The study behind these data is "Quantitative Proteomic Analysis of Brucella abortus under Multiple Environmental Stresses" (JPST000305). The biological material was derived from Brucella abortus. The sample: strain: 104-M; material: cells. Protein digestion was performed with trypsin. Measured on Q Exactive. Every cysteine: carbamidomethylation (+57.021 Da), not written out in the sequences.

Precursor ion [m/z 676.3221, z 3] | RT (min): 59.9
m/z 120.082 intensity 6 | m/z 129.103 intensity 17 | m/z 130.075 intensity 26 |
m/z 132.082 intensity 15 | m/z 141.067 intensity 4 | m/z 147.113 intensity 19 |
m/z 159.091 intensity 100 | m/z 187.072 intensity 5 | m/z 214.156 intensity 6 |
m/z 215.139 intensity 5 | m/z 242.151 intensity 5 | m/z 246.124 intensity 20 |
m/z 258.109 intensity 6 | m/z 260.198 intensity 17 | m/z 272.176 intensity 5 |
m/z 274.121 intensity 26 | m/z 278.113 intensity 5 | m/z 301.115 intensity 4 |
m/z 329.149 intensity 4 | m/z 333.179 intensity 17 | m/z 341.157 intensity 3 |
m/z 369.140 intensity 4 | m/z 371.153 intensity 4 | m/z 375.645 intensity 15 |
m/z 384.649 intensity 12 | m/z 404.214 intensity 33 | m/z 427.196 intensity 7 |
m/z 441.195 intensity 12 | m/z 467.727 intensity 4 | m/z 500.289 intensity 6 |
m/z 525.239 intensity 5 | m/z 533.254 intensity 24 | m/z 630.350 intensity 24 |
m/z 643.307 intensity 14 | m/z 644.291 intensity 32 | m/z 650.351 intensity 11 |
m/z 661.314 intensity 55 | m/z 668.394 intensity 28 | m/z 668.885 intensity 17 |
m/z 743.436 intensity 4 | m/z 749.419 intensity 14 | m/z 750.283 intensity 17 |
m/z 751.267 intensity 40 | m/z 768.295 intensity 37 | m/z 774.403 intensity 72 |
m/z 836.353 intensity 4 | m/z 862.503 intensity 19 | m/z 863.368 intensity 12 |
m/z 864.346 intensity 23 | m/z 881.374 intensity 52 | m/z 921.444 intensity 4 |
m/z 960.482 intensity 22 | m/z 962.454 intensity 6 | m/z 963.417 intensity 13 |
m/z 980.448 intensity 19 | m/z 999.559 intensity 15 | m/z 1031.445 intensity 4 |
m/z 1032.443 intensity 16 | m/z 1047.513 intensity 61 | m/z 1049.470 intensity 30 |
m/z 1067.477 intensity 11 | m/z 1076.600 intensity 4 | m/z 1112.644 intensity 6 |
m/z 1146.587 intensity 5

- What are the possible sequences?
  QSNHEGDLVSWIQEAGEK (99%)

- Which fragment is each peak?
  y1 +K (147.113), y3 +GE (333.179), y4 +A (404.214), y5 +E (533.254), y6 +Q (661.314), y7 +I (774.403), y8 +W (960.482), y9 +S (1047.513), y10 +V (1146.587), b7 (768.295), b7++ (384.649), b8 +L (881.374), b8++ (441.195), b9 +V (980.448), b10 +S (1067.477), y1-H2O (129.103), y6-H2O (643.307), y6-NH3 (644.291), b7-H2O (750.283), b7-NH3 (751.267), b7-H2O++ (375.645), b8-H2O (863.368), b8-NH3 (864.346), b9-NH3 (963.417), b10-H2O (1049.470), b10-H2O++ (525.239), internal EG (187.072), internal IQ-CO (214.156), internal IQ (242.151), internal SW-CO (246.124), internal QE (258.109), internal SW (274.121), internal QEA (329.149), immonium W (159.091)